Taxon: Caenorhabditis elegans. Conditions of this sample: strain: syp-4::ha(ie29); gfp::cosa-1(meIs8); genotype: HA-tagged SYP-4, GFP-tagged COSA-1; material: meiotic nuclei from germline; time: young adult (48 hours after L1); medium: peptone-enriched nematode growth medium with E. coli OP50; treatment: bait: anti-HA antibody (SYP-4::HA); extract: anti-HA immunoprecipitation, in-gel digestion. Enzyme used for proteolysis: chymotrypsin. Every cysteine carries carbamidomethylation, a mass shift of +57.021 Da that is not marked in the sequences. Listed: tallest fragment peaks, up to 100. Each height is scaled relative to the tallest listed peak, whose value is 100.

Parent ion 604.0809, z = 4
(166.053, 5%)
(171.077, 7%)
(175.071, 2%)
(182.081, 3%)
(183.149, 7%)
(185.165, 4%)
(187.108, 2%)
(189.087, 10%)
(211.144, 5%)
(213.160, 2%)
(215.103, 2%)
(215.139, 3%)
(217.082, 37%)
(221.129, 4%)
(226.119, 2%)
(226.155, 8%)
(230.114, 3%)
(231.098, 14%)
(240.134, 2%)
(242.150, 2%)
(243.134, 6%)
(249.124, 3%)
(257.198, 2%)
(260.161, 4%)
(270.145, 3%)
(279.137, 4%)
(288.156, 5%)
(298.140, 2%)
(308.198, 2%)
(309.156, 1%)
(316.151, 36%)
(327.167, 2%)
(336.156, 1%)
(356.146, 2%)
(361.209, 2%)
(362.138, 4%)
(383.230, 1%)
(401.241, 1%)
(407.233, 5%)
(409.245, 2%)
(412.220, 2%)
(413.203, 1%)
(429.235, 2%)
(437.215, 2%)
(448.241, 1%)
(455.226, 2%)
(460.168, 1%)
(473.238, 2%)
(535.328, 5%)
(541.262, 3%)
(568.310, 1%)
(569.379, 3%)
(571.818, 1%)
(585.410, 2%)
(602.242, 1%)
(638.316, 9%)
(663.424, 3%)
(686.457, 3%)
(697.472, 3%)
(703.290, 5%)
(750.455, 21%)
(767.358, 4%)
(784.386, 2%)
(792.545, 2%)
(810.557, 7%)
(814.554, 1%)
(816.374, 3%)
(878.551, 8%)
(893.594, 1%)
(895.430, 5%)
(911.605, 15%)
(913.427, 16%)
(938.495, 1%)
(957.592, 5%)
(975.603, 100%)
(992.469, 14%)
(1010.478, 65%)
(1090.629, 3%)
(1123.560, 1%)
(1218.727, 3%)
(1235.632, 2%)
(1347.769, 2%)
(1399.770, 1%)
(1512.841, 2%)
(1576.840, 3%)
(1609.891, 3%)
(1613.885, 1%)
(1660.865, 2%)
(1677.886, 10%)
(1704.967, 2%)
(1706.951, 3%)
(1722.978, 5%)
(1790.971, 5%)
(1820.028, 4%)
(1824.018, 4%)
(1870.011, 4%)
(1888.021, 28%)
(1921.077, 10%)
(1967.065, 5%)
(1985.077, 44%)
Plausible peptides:
1) TDVLPPLTNDEKDPKSKKKLM[+15.9949] [99%]
Chemical formula: C105H181N27O35S; Calculated monoisotopic mass: 2412.2934 Da; Matched intensity: 67%; Observed mass: 2412.294 Da; Termini: one end was not made by the enzyme; Residues the ladder does not order: T1-D2, N9-D10
Matched peaks:
- y1, 166.053
- y2, 279.137
- y3, 407.233
- y4, 535.328
- y5, 663.424
- y6, 750.455
- y7, 878.551
- y8, 975.603
- y9, 1090.629
- y10, 1218.727
- y11, 1347.769
- y13, 1576.840
- y14, 1677.886
- y15, 1790.971
- y16, 1888.021
- y17, 1985.077
- b2, 217.082
- b3, 316.151
- b4, 429.235
- y2-CH4SO, 215.139
- y6-CH4SO, 686.457
- y7-CH4SO, 814.554
- y8-CH4SO, 911.605
- y8-H2O, 957.592
- y13-CH4SO, 1512.841
- y14-CH4SO, 1613.885
- y14-NH3, 1660.865
- y16-CH4SO, 1824.018
- y16-H2O, 1870.011
- y17-CH4SO, 1921.077
- y17-H2O, 1967.065
- b3-H2O, 298.140
- a2, 189.087
- a3, 288.156
- a4, 401.241
- int(LP-CO), 183.149
- int(VL-CO), 185.165
- int(DV-CO), 187.108
- int(LP), 211.144
- int(VL), 213.160
- int(DV), 215.103
- int(PK), 226.155
- int(KK), 257.198
- int(LPP), 308.198
- int(PPLT), 409.245
- int(TNDE), 460.168
- int(PLTND), 541.262
- int(PKSKK), 569.379
- int(PPLTND), 638.316
- int(PKSKKK), 697.472